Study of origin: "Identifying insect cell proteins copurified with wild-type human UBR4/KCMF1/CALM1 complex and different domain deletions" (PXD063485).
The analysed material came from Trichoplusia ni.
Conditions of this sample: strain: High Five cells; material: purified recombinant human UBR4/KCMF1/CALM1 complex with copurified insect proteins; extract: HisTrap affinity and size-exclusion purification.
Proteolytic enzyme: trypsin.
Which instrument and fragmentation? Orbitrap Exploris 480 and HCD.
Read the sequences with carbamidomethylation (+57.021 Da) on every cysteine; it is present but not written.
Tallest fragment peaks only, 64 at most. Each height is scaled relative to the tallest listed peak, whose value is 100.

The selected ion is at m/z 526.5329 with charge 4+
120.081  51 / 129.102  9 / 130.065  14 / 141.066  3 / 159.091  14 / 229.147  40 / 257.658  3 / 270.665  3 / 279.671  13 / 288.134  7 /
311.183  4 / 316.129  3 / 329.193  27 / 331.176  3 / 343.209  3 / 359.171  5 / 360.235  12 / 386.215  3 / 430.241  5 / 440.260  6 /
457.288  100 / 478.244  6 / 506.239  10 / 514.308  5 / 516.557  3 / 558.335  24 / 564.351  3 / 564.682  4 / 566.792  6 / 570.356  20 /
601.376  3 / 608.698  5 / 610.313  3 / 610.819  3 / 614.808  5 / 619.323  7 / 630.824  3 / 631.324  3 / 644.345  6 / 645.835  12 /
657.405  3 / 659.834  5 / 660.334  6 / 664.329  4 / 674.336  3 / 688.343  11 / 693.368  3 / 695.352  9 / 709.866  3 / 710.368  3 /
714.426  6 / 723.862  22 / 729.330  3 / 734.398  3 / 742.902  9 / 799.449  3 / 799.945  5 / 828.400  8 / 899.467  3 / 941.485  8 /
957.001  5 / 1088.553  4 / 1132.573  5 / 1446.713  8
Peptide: AFT[-18.0106]GFIVEREWAGVTPGRK, 85%
Elemental formula: C98H147N27O25
Calculated mass: 2102.1061 Da
Precursor mass error: -1.7 ppm
Explained intensity: 69%
Bond coverage: 11 of 18
Source protein: Medium-chain specific acyl-CoA dehydrogenase, mitochondrial (LOC113507884, A0A7E5X1R8)
Position in protein: 218-236
Precursor neutral mass: 2102.102 Da
Order taken from the database: A1-G4, E8-E10, G17-K19
Peak labels: immonium F (120.081), y1-H2O+ (129.102), internal T[-18.0106]G (141.066), immonium W (159.091), y4++ (229.147), y5-H2O++ (270.665), y5++ (279.671), internal FT[-18.0106]G (288.134), internal PGR (311.183), internal EW (316.129), a4+ (331.176), y3-NH3+ (343.209), b4+ (359.171), y3+ (360.235), y4-NH3+ (440.260), y4+ (457.288), a5+ (478.244), b5+ (506.239), y5+ (558.335), b10++ (566.792), b6+ (619.323), y6+ (657.405), b11++ (659.834), b11++ iso1 (660.334), y12++ (693.368), b12++ (695.352), y7+ (714.426), b13++ (723.862), y13++ (742.902), y14++ (799.449), y14++ iso1 (799.945), b10+ (1132.573), b13+ (1446.713)